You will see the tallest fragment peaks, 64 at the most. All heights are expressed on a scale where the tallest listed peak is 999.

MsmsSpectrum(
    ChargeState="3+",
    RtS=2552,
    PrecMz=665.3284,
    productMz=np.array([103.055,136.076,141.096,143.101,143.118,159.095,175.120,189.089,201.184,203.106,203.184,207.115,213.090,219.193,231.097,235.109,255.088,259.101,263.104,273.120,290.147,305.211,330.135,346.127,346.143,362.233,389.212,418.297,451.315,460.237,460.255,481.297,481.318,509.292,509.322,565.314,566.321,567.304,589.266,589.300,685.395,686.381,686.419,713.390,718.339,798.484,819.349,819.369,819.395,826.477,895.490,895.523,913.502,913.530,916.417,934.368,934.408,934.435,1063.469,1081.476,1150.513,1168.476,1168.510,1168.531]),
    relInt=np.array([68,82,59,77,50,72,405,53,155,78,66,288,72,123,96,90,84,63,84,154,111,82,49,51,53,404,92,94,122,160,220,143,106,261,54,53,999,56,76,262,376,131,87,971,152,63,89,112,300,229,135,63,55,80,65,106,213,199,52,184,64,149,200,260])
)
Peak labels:
| m/z | ion |
|---|---|
| 175.120 | y1 |
| 290.147 | y2 |
| 389.212 | y3 |
| 460.255 | y4 |
| 589.300 | y5 |
| 718.339 | y6 |
| 819.395 | y7 |
| 934.408 | y8 |
| 1081.476 | y9 |
| 1168.510 | y10 |
| 362.233 | b1 |
| 566.321 | b3 |
| 713.390 | b4 |
| 826.477 | b5 |
| 913.502 | b6 |
| 273.120 | y2-NH3 |
| 916.417 | y8-H2O |
| 1063.469 | y9-H2O |
| 1150.513 | y10-H2O |
| 895.490 | b6-H2O |
| 685.395 | a4 |
| 798.484 | a5 |
| 207.115 | SF-CO internal |
| 231.097 | TE internal |
| 235.109 | SF internal |
| 263.104 | FD internal |
| 305.211 | intact tag |
Best candidate: [iTRAQ8plex]-GFGFISFDTEEAVDR
Confidence: almost certain, 99%
Modified residues: an iTRAQ 8-plex tag on the N-terminus
Formula: C83[13C]7H132N21[15N]O29
Matched intensity: 63%
Taxon: Arachis hypogaea

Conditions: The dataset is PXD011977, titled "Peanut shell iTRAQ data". Sample organism: Arachis hypogaea. Conditions of this sample: run type: fraction series; material: shell; extract: high-pH reversed-phase peptide fraction; itraq channels: mixed treatment conditions. Peptides were generated by digestion with trypsin. Analysis was carried out on TripleTOF 5600.